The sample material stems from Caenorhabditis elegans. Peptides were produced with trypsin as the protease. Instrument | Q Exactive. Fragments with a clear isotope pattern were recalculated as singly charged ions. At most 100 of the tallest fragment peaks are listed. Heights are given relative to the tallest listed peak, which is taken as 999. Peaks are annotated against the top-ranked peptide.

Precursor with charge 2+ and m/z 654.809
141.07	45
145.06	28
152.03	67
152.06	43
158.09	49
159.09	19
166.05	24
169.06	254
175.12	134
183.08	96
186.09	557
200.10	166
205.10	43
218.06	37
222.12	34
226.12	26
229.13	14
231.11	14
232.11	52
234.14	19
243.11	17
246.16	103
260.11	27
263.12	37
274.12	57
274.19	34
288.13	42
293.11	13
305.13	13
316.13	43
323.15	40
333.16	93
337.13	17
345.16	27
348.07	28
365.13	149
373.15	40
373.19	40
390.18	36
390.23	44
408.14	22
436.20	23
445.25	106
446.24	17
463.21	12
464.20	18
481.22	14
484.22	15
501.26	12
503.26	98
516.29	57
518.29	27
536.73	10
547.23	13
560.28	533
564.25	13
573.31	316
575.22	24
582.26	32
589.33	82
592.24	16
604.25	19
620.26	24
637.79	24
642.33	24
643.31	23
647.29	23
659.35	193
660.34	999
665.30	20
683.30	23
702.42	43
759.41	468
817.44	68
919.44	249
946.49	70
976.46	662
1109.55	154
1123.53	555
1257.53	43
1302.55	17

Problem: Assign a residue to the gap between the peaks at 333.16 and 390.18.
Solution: Here the gap is 57.02, a match for glycine (G) with its residue mass of 57.02.

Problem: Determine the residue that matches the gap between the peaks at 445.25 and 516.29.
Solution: Taking the difference yields 71.04, in agreement with alanine (A), residue mass 71.04.

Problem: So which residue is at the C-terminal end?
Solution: Arginine, R.

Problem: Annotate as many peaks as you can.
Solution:
mz,ion
175.12,y1
274.19,y2
445.25,y4
516.29,y5
573.31,y6
660.34,y7
759.41,y8
919.44,y9
976.46,y10
1123.53,y11
186.09,b2
333.16,b3
390.18,b4
642.33,y7-H2O
643.31,y7-NH3
169.06,b2-NH3
316.13,b3-NH3
373.15,b4-NH3
158.09,a2
145.06,int(SG)
205.10,int(FG)
218.06,int(GC[Carbamidomethyl])
232.11,int(C[Carbamidomethyl]V-CO)
243.11,int(AGN)
260.11,int(C[Carbamidomethyl]V)
365.13,int(FGC[Carbamidomethyl])
464.20,int(FGC[Carbamidomethyl]V)

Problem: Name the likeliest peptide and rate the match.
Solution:
  GQFGC[Carbamidomethyl]VSGAGNVR	0.99

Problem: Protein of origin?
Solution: Acyl-coenzyme A thioesterase 13 (C25H3.3, Q18187), residues 20 to 32.